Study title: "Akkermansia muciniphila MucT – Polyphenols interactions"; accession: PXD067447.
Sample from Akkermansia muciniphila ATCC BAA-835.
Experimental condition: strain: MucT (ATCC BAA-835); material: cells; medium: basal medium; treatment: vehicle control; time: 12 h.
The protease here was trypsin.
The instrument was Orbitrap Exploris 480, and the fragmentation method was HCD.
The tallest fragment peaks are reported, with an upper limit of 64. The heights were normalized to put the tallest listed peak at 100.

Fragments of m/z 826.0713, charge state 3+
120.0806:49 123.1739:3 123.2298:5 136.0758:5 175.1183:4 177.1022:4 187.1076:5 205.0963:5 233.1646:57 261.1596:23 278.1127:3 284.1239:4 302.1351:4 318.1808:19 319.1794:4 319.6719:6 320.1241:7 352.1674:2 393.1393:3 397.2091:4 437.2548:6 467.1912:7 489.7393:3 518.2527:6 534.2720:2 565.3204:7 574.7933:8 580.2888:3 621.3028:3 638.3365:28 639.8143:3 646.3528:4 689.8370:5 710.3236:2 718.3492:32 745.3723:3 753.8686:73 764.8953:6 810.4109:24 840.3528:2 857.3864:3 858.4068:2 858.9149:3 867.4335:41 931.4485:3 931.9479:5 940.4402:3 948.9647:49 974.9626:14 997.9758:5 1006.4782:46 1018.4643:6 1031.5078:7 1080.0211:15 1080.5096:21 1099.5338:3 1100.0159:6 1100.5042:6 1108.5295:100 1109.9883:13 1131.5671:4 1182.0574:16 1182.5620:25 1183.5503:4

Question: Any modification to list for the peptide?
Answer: No, there is none to report.

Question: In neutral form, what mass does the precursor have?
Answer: Subtract 1.00728 from the m/z and multiply the result by 3: 2475.192 Da.

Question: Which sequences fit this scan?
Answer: LFGFDYNIAGTEIGGPADYRGSR [99%]

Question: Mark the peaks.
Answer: 120.0806 is imm. F | 136.0758 is imm. Y | 175.1183 is y1 | 177.1022 is internal-FG-CO | 205.0963 is internal-FG | 233.1646 is a2 | 261.1596 is b2 | 278.1127 is internal-YN | 284.1239 is internal-PAD | 318.1808 is b3 | 319.6719 is y5²⁺ | 320.1241 is internal-GFD | 352.1674 is internal-FGF | 393.1393 is internal-DYN | 467.1912 is internal-FGFD | 489.7393 is y9²⁺ | 518.2527 is y10²⁺ | 574.7933 is y11²⁺ | 638.3365 is y5 | 689.8370 is y13²⁺ | 718.3492 is y14²⁺ | 753.8686 is y15²⁺ | 810.4109 is y16²⁺ | 840.3528 is b7-NH3 | 857.3864 is b7 | 858.9149 is y17-NH3²⁺ | 867.4335 is y17²⁺ | 948.9647 is y18²⁺ | 1006.4782 is y19²⁺ | 1018.4643 is y10-NH3 | 1080.0211 is y20²⁺ | 1080.5096 is b10-H2O | 1100.0159 is y21-NH3²⁺ | 1108.5295 is y21²⁺ | 1182.0574 is y22²⁺ | 1182.5620 is y22²⁺ 13C

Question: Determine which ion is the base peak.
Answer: m/z 1108.5295: y21²⁺, the last 21 residues (GFDYNIAGTEIGGPADYRGSR), charge 2+.

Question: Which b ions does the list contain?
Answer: b2, b3 and b7.

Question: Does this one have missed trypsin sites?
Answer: Uncut after R20; total 1.